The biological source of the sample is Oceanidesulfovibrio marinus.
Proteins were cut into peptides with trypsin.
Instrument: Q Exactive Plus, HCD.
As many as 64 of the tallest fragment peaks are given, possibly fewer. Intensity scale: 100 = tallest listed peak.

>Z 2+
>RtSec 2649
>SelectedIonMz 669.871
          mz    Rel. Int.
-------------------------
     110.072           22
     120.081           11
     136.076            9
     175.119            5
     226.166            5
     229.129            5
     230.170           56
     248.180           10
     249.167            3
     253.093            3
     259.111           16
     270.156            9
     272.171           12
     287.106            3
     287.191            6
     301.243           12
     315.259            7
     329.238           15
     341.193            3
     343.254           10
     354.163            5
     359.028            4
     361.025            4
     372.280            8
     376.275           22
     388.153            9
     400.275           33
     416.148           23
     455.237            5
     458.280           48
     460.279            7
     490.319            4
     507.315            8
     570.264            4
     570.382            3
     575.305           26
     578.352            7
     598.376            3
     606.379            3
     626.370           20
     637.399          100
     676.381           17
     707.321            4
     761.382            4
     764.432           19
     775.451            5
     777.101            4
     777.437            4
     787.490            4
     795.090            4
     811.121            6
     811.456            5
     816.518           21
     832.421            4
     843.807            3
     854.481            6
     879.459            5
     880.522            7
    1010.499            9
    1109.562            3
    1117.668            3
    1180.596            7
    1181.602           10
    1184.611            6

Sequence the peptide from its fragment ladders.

The precursor at m/z 669.871, charge 2+, has a neutral mass of 1337.727 Da.

y ladder, read from the C-terminal end, beginning with water plus a proton (19.018):
y1 376.275: +357.257 = K(+229.16)
y2 507.315: +131.040 = M
y3 578.352: +71.037 = A
y4 764.432: +186.080 = W
y5 879.459: +115.027 = D
y6 1010.499: +131.040 = M
Remaining mass between the last y ion and MH+: 328.24 = V with the terminal +229.16

b-ion series, N-terminus onward, starting at 1.007 (a proton):
b1 329.238: +328.231 = V with the terminal +229.16
b2 460.279: +131.041 = M
b3 575.305: +115.026 = D
b4 761.382: +186.077 = W
b5 832.421: +71.039 = A
From the final b ion to the full peptide (MH+, water subtracted): 488.30 = possibly K(+229.16) + M

For the matched peptide, (tmt)-VMDWAMK(tmt), the calculated mass is 1337.724 Da.

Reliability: very high, 99%
Ion assignments:
230.17 tag ion
575.31 b3
376.28 y1
764.43 y4
329.24 b1
301.24 a1
1010.50 y6
507.32 y2
460.28 b2
578.35 y3
879.46 y5
832.42 b5
761.38 b4